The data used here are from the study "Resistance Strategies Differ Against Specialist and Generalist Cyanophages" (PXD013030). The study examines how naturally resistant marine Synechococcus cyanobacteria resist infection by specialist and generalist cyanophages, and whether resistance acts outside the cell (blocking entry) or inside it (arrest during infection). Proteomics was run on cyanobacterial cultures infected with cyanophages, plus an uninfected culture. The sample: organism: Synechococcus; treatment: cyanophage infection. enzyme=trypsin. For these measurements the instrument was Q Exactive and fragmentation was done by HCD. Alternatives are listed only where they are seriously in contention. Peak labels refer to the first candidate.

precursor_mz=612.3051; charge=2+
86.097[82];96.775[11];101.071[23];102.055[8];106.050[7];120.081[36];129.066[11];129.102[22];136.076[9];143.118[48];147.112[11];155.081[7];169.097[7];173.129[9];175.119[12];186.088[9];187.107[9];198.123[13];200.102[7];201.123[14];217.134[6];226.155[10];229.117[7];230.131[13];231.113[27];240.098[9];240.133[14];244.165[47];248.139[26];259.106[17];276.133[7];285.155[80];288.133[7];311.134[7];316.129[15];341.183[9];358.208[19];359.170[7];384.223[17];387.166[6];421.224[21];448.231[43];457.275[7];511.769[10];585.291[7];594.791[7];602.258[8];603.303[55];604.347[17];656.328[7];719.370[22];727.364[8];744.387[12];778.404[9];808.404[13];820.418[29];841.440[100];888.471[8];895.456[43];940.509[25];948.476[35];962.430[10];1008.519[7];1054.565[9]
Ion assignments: y1 = 147.112, y2 = 244.165, y3 = 358.208, y4 = 457.275, y5 = 604.347, y6 = 719.370, y7 = 820.418, y9 = 948.476, b2 = 276.133, y1-H2O = 129.102, y2-H2O = 226.155, y3-NH3 = 341.183, b2-NH3 = 259.106, b3-NH3 = 316.129, b4-NH3 = 387.166, b6-H2O = 602.258, b9-H2O = 962.430, a1 = 101.071, a2 = 248.139, p-H2O++ = 603.303, imm F = 120.081
What it could be:
  QFGATDFVNPK, probability 99%
Mods: none; Calculated mass: 1222.5982 Da; Backbone bonds with an ion: 8 of 10; Neutral mass: 1222.596 Da; Order taken from the database: Q1-F2, G3-A4